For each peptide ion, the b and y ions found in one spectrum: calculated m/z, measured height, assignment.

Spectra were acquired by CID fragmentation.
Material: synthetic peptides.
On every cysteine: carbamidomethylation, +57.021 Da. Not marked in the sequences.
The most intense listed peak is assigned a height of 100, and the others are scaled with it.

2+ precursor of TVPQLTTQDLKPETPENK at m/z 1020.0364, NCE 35
1892.960 <1> b17, 1838.949 <2> y16, 1778.917 <2> b16, 1741.897 <1> y15,
1613.838 <3> y14, 1552.822 <6> b14, 1500.754 <7> y13, 1451.774 <5> b13,
1399.706 <6> y12, 1298.659 <2> y11, 1225.679 <6> b11, 1170.600 <6> y10,
1097.584 <5> b10, 1055.573 <16> y9, 984.500 <7> b9, 969.513 <1> y17^2+,
946.984 <1> b17^2+, 942.489 <7> y8, 919.978 <100> y16^2+, 871.452 <1> y15^2+,
869.473 <3> b8, 825.441 <1> b15^2+, 814.394 <38> y7, 807.423 <3> y14^2+,
776.914 <1> b14^2+, 750.881 <1> y13^2+, 741.414 <1> b7, 726.391 <1> b13^2+,
717.341 <1> y6, 700.357 <1> y12^2+, 661.869 <1> b12^2+, 640.366 <1> b6,
613.343 <1> b11^2+, 588.299 <5> y5, 539.319 <1> b5, 528.290 <1> y9^2+,
487.251 <7> y4, 426.235 <1> b4, 390.198 <1> y3, 298.176 <1> b3

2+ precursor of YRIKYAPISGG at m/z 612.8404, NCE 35
1092.620 <1> b9, 1005.588 <21> b8, 905.509 <6> y9, 892.504 <4> b7,
795.451 <100> b6, 792.425 <4> y8, 724.414 <23> b5, 664.330 <4> y7,
575.324 <22> b10^2+, 561.351 <40> b4, 546.814 <34> b9^2+, 531.309 <2> y10^2+,
503.298 <64> b8^2+, 501.267 <21> y6, 453.258 <1> y9^2+, 446.756 <11> b7^2+,
433.256 <8> b3, 430.230 <52> y5, 398.229 <3> b6^2+, 396.716 <1> y8^2+,
362.711 <1> b5^2+, 333.177 <2> y4, 320.172 <12> b2, 220.093 <6> y3

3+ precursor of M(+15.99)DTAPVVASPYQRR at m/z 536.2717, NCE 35
976.532 <1> y8, 888.413 <1> b9, 806.427 <1> y6, 801.381 <1> b8,
730.386 <34> y13^2+, 730.344 <34> b7, 719.395 <2> y5, 716.848 <1> b13^2+,
672.873 <100> y12^2+, 631.276 <1> b6, 622.349 <44> y11^2+, 622.342 <44> y4,
586.830 <84> y10^2+, 532.207 <1> b5, 488.770 <7> y8^2+, 459.279 <2> y3,
439.236 <14> y7^2+, 435.154 <8> b4, 403.717 <4> y6^2+, 364.117 <7> b3,
360.201 <1> y5^2+, 331.220 <1> y2, 263.070 <32> b2, 230.143 <1> y3^2+,
175.119 <2> y1, 166.114 <1> y2^2+

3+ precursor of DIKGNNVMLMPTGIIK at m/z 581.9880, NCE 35
1371.676 <1> b13, 1116.554 <3> b10, 1102.636 <1> y10, 1003.568 <30> y9,
985.514 <12> b9, 872.527 <57> y8, 872.429 <57> b8, 814.965 <1> y15^2+,
799.426 <8> b15^2+, 759.443 <45> y7, 758.423 <2> y14^2+, 741.389 <29> b7,
694.375 <2> y13^2+, 686.342 <3> b13^2+, 665.865 <1> y12^2+, 657.831 <1> b12^2+,
642.321 <21> b6, 628.403 <100> y6, 608.843 <1> y11^2+, 607.307 <1> b11^2+,
558.781 <80> b10^2+, 551.822 <6> y10^2+, 531.350 <3> y5, 528.278 <2> b5,
502.288 <27> y9^2+, 493.260 <57> b9^2+, 436.767 <39> y8^2+, 436.718 <39> b8^2+,
430.302 <2> y4, 414.235 <1> b4, 380.225 <10> y7^2+, 373.281 <1> y3,
371.198 <34> b7^2+, 357.213 <31> b3, 321.664 <4> b6^2+, 314.705 <8> y6^2+,
266.179 <1> y5^2+, 264.642 <1> b5^2+, 260.197 <2> y2, 229.118 <2> b2,
187.144 <1> y3^2+

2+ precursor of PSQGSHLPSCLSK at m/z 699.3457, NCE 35
1300.631 <1> y12, 1251.579 <4> b12, 1213.599 <1> y11, 1164.547 <12> b11,
1085.541 <17> y10, 1051.463 <4> b10, 1028.519 <7> y9, 941.487 <17> y8,
891.432 <3> b9, 804.428 <27> y7, 804.400 <27> b8, 707.347 <26> b7,
691.344 <100> y6, 650.819 <30> y12^2+, 626.293 <7> b12^2+, 607.303 <9> y11^2+,
594.292 <23> y5, 594.263 <23> b6, 582.777 <2> b11^2+, 543.274 <3> y10^2+,
526.235 <3> b10^2+, 514.763 <1> y9^2+, 507.260 <5> y4, 471.247 <2> y8^2+,
457.204 <4> b5, 446.220 <1> b9^2+, 370.172 <1> b4, 354.177 <1> b7^2+,
347.229 <3> y3, 346.176 <1> y6^2+, 313.151 <2> b3, 234.145 <5> y2

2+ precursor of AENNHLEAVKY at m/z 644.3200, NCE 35
1106.559 <6> b10, 1087.553 <1> y9, 978.464 <39> b9, 973.510 <1> y8,
879.396 <3> b8, 859.467 <1> y7, 722.408 <1> y6, 679.316 <1> b6,
609.324 <1> y5, 553.783 <100> b10^2+, 489.736 <19> b9^2+, 487.259 <1> y8^2+,
480.282 <1> y4, 440.201 <2> b8^2+, 430.237 <1> y7^2+, 429.173 <1> b4,
409.245 <1> y3, 361.708 <1> y6^2+, 340.162 <1> b6^2+, 315.130 <1> b3,
310.176 <13> y2, 305.166 <1> y5^2+, 201.087 <1> b2, 182.081 <1> y1

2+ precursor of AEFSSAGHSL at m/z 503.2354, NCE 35
934.427 <1> y9, 874.369 <2> b9, 805.384 <100> y8, 787.337 <10> b8,
658.315 <50> y7, 650.278 <2> b7, 593.257 <12> b6, 571.283 <31> y6,
522.219 <5> b5, 484.251 <28> y5, 467.717 <4> y9^2+, 437.688 <5> b9^2+,
435.187 <13> b4, 413.214 <29> y4, 403.196 <46> y8^2+, 394.172 <7> b8^2+,
356.193 <4> y3, 348.155 <20> b3, 286.145 <1> y6^2+, 219.134 <3> y2,
201.087 <43> b2

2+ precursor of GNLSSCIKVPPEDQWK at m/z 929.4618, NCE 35
1711.811 <1> b15, 1686.852 <1> y14, 1573.768 <1> y13, 1525.732 <2> b14,
1486.736 <2> y12, 1399.704 <2> y11, 1397.673 <7> b13, 1282.646 <4> b12,
1239.673 <4> y10, 1153.603 <1> b11, 1126.589 <9> y9, 1056.551 <2> b10,
998.494 <13> y8, 959.498 <53> b9, 899.426 <100> y7, 860.429 <5> b8,
856.409 <7> b15^2+, 843.930 <5> y14^2+, 802.373 <4> y6, 787.388 <4> y13^2+,
763.369 <4> b14^2+, 743.872 <4> y12^2+, 732.334 <5> b7, 705.320 <1> y5,
700.356 <1> y11^2+, 699.340 <1> b13^2+, 620.340 <1> y10^2+, 619.250 <1> b6,
577.305 <1> b11^2+, 576.278 <4> y4, 480.253 <2> b9^2+, 461.251 <2> y3,
459.220 <1> b5, 372.188 <1> b4, 333.192 <1> y2, 285.156 <1> b3

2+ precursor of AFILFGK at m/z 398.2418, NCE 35
724.439 <2> y6, 649.371 <1> b6, 592.349 <2> b5, 577.371 <100> y5,
464.287 <28> y4, 445.281 <5> b4, 362.723 <2> y6^2+, 351.203 <9> y3,
332.197 <14> b3, 289.189 <2> y5^2+, 219.113 <42> b2, 204.134 <2> y2,
147.113 <1> y1

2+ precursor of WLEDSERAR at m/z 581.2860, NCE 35
987.453 <25> b8, 975.485 <3> y8, 916.416 <13> b7, 862.401 <17> y7,
760.315 <6> b6, 733.359 <10> y6, 631.272 <3> b5, 618.332 <59> y5,
544.240 <25> b4, 531.300 <4> y4, 494.230 <2> b8^2+, 488.246 <28> y8^2+,
458.712 <1> b7^2+, 431.704 <19> y7^2+, 429.213 <8> b3, 402.257 <40> y3,
367.183 <48> y6^2+, 309.670 <100> y5^2+, 300.171 <24> b2, 266.154 <1> y4^2+,
246.156 <17> y2, 175.119 <8> y1

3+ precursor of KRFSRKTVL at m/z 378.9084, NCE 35
904.548 <1> b7, 850.515 <1> y7, 803.500 <1> b6, 703.446 <1> y6,
675.405 <1> b5, 616.414 <1> y5, 519.304 <1> b4, 502.312 <100> b8^2+,
460.313 <1> y4, 452.777 <3> b7^2+, 432.272 <1> b3, 425.761 <2> y7^2+,
402.254 <10> b6^2+, 352.227 <12> y6^2+, 338.206 <2> b5^2+, 332.218 <1> y3,
308.711 <2> y5^2+, 285.203 <2> b2, 231.170 <3> y2, 216.640 <1> b3^2+,
143.105 <1> b2^2+, 132.102 <20> y1